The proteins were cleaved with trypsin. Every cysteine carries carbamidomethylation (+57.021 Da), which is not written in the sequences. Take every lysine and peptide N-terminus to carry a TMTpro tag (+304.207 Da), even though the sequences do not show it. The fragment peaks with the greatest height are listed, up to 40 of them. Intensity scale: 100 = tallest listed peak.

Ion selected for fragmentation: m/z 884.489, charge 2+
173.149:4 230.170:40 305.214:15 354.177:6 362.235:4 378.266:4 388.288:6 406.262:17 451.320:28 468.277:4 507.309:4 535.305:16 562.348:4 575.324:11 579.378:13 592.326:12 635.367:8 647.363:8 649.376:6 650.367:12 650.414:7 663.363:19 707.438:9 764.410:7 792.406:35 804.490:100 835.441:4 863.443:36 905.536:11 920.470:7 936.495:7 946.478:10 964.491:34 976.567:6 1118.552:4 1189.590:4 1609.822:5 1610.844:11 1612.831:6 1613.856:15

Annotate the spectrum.
451.32 y1, 579.38 y2, 650.41 y3, 707.44 y4, 804.49 y5, 905.54 y6, 976.57 y7, 406.26 b1, 535.31 b2, 592.33 b3, 663.36 b4, 792.41 b5, 863.44 b6, 964.49 b7, 562.35 y2-NH3, 946.48 b7-H2O, 378.27 a1, 507.31 a2, 635.37 a4, 764.41 a5, 936.50 a7, 354.18 int PGAQ, 305.21 whole tag

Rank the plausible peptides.
TEGAEATPGAQK 0.99

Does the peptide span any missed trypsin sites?
None.